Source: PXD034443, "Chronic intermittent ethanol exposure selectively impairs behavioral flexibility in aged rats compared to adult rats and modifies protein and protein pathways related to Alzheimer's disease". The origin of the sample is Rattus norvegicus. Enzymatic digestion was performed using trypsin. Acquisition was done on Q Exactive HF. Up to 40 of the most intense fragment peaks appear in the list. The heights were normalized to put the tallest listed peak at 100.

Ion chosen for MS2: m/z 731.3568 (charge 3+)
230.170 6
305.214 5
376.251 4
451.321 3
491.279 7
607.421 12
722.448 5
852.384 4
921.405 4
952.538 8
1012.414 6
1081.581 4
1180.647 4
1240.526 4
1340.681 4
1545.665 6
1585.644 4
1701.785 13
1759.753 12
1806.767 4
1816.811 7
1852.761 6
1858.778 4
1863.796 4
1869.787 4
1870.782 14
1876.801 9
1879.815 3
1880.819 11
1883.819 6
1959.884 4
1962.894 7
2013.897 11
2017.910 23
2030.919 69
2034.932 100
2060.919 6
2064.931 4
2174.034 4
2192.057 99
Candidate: (+304.21)-ADC(+57.02)SNC(+57.02)VETEDRK(+304.21), confident, 99%
Theoretical neutral mass: 2191.0495 Da; Error: -0.4 ppm; Share of listed intensity explained: 38%; Backbone bonds with an ion: 9 of 12; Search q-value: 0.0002; Residues whose order the peaks leave open: C3-N5, T9-E10
Peak assignments: 451.321 y1, 607.421 y2, 722.448 y3, 952.538 y5, 1081.581 y6, 1180.647 y7, 1340.681 y8, 1701.785 y11, 1816.811 y12, 376.251 b1, 491.279 b2, 852.384 b5, 1012.414 b6, 1240.526 b8, 1585.644 b11, 2192.057 precursor, 305.214 cleaved tag